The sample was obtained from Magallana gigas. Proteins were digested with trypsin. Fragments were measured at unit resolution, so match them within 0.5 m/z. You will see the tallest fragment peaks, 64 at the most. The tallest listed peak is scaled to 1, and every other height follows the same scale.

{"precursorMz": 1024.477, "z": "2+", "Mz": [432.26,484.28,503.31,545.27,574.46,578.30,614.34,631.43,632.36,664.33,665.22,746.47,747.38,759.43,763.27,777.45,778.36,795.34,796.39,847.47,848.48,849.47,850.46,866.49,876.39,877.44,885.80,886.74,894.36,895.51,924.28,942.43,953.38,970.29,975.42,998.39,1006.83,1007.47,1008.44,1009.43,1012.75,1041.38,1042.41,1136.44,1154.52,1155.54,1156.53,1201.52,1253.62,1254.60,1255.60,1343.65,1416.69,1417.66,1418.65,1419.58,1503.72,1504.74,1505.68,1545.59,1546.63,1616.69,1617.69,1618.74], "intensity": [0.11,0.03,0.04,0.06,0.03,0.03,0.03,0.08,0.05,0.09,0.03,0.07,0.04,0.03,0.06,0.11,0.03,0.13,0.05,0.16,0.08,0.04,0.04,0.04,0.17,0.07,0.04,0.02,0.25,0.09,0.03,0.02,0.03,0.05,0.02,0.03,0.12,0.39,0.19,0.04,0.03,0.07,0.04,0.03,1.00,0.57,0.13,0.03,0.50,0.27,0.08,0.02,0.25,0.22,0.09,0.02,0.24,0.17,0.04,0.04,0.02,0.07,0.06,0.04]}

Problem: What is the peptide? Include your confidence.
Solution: {"VGC[+57.0215]DLSYVFC[+57.0215]TDGAATAIK": "99%"}

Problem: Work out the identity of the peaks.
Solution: 432.26 -> y4, 503.31 -> y5, 574.46 -> y6, 631.43 -> y7, 746.47 -> y8, 847.47 -> y9, 1007.47 -> y10, 1154.52 -> y11, 1253.62 -> y12, 1416.69 -> y13, 1503.72 -> y14, 545.27 -> b5, 795.34 -> b7, 894.36 -> b8, 1041.38 -> b9, 1201.52 -> b10, 1545.59 -> b14, 1616.69 -> b15, 777.45 -> b7-H2O, 876.39 -> b8-H2O, 747.38 -> y8+i, 778.36 -> b7-H2O+i, 796.39 -> b7+i, 848.48 -> y9+i, 877.44 -> b8-H2O+i, 895.51 -> b8+i, 1008.44 -> y10+i, 1042.41 -> b9+i, 1155.54 -> y11+i, 1254.60 -> y12+i, 1504.74 -> y14+i, 1546.63 -> b14+i, 1617.69 -> b15+i

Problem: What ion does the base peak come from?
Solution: m/z 1154.52 represents y11, namely the last 11 residues (FCTDGAATAIK), charge 1+.

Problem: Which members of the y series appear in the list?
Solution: y4, y5, y6, y7, y8, y9, y10, y11, y12, y13 and y14.

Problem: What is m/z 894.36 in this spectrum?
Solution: The peak at m/z 894.36 is assigned to b8, which represents the first 8 residues (VGCDLSYV), charge 1+.

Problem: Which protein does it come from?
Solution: ATP-dependent (S)-NAD(P)H-hydrate dehydratase (A0A8W8LG65), residues 85 to 103.